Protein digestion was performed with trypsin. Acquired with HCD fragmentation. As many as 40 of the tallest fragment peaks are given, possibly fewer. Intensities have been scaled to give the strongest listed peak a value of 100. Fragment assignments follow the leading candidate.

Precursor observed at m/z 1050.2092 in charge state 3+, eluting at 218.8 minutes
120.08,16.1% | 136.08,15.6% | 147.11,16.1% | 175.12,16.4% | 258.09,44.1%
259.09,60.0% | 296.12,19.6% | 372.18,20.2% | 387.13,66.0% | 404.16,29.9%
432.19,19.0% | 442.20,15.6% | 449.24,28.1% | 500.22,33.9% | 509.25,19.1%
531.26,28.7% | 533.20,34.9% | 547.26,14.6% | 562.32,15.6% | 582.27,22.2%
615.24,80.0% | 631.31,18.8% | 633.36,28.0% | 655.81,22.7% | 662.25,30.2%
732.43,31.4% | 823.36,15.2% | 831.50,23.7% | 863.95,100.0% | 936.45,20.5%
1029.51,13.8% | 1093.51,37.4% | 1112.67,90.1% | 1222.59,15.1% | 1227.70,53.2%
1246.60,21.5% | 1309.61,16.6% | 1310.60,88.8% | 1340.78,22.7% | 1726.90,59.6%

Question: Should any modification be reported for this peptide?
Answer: Yes (oxidation on M3 and carbamidomethylation on C16).

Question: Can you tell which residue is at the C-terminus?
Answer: It is lysine (K).

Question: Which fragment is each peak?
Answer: y1 147.11; y4 449.24; y5 562.32; y6 633.36; y7 732.43; y8 831.50; y11 1112.67; y12 1227.70; y13 1340.78; y16 1726.90; y16(2+) 863.95; b4 432.19; b5 531.26; b7 823.36; b8 936.45; b13 1309.61; int PC[Carbamidomethyl] 258.09; int PC[Carbamidomethyl]E 387.13; int LPC[Carbamidomethyl]E 500.22; int PC[Carbamidomethyl]EID 615.24; imm(Y) 136.08

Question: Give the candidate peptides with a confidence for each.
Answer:
1. VAM[Oxidation]NVYELSSAAGLPC[Carbamidomethyl]EIDPALVVALSSQK: 90%

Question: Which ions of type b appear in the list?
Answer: b4, b5, b7, b8 and b13.

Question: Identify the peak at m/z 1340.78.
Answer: m/z 1340.78 is assigned as y13, that is, the last 13 residues (IDPALVVALSSQK), charge 1+.